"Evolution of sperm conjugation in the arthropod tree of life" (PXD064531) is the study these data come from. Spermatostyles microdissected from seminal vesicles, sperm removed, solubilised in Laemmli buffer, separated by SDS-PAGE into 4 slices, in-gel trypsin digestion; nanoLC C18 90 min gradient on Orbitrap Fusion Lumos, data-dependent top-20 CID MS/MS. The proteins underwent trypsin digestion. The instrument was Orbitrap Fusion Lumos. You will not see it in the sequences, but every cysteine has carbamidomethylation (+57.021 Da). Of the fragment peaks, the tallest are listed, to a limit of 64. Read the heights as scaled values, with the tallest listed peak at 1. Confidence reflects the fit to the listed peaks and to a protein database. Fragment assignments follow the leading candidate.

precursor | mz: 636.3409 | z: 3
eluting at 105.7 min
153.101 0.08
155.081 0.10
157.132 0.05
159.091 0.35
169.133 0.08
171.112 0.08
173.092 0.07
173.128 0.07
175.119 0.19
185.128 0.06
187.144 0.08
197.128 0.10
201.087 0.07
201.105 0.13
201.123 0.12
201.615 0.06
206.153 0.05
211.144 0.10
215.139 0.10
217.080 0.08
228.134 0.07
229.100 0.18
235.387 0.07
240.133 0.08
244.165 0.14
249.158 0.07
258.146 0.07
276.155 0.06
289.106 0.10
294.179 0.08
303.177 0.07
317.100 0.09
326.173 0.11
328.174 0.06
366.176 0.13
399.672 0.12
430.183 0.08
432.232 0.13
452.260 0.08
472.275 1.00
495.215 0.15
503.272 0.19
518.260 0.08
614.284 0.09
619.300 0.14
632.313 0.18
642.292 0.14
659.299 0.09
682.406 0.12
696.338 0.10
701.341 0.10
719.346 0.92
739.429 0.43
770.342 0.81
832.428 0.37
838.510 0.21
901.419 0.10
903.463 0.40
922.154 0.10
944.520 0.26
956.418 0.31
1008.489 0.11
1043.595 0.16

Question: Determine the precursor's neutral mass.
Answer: It is 1906.001 Da, since (m/z − 1.00728) × 3 gives that value.

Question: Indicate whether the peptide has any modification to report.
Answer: No, none to report.

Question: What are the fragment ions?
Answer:
* 276.155 = y2
* 472.275 = y4
* 682.406 = y6
* 739.429 = y7
* 838.510 = y8
* 366.176 = b3
* 495.215 = b4
* 642.292 = b5
* 770.342 = b6
* 956.418 = b7
* 258.146 = y2-18
* 518.260 = internal-LEFQ
* 159.091 = Imm-W

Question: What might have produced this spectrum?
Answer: {"DHLEFQWLVGPIPVEK": "99%"}

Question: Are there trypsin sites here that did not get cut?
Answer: No missed cleavages.

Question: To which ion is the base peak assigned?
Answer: Peak m/z 472.275 -> y4: the last 4 residues (PVEK), charge 1+.